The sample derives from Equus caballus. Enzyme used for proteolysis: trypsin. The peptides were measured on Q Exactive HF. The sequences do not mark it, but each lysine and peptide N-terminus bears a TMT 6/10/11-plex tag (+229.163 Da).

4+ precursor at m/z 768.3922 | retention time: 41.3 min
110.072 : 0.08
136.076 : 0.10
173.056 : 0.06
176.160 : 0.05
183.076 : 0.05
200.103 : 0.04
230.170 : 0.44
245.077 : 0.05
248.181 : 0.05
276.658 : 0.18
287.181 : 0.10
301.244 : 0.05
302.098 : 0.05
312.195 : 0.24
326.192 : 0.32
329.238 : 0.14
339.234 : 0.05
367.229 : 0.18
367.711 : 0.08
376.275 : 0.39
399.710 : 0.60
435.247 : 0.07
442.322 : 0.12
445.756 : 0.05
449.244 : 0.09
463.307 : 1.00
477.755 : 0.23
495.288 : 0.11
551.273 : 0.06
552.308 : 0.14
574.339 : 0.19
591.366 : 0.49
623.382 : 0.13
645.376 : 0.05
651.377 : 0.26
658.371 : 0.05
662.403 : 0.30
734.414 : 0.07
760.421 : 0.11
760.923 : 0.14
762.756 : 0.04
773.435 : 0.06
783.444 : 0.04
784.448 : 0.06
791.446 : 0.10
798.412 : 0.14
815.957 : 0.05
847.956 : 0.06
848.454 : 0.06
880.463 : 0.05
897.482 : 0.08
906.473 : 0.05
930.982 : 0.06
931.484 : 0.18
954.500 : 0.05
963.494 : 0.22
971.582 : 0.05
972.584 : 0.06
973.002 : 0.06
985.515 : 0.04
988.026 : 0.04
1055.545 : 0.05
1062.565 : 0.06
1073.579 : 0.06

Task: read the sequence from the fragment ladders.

The precursor, m/z 768.3922 with charge state 4+, has neutral mass 3069.540 Da.

The y ladder begins at 19.018 (water plus a proton) and is read from the C-terminus:
y1 376.275: +357.257 = K(+229.16)
y2 463.307: +87.032 = S
y3 591.366: +128.059 = Q
y4 662.403: +71.037 = A
y5 791.446: +129.043 = E
y6 906.473: +115.027 = D
y7 963.494: +57.021 = G
y8 1062.565: +99.071 = V
Beyond the last y ion, up to the whole peptide (MH+): 2007.98 = a gap (residues unknown)

b ladder, starting at 1.007 for a proton, read from the N-terminus:
b1 367.229: +366.222 = H with the terminal +229.16
b2 495.288: +128.059 = Q
b3 552.308: +57.020 = G
b4 651.377: +99.069 = V
b5 798.412: +147.035 = M(+15.99)
b6 897.482: +99.070 = V
b7 954.500: +57.018 = G

From b 954.500, y 1062.565 and the neutral mass: 1054.49 = a gap (residues unknown)

Combined: HQGVM(ox)VG[1054.49 Da]VGDEAQSK. These steps give only the mass of each gap.

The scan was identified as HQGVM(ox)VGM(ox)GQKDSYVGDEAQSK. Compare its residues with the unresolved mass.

1054.49 = M(ox)GQK(tmt)DSY (calculated 1054.496)
Peptide mass: 3069.547 Da (calculated).

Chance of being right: 99%
Peak assignments:
H immonium	110.072
Y immonium	136.076
int GD	173.056
int AQ	200.103
whole tag	230.170
int DE	245.077
b3(2+)	276.658
y3-H2O(2+)	287.181
int GDE	302.098
b4(2+)	326.192
a1	339.234
b1	367.229
y1	376.275
b5(2+)	399.710
b6(2+)	449.244
y2	463.307
b7(2+)	477.755
b2	495.288
b8(2+)	551.273
b3	552.308
y3-NH3	574.339
y3	591.366
a4	623.382
y4-NH3	645.376
b4	651.377
int GQKD	658.371
y4	662.403
b5-CH4SO	734.414
y5-H2O	773.435
y5	791.446
b5	798.412
b6	897.482
y6	906.473
b7	954.500
y7	963.494
y14(2+)	985.515
y8	1062.565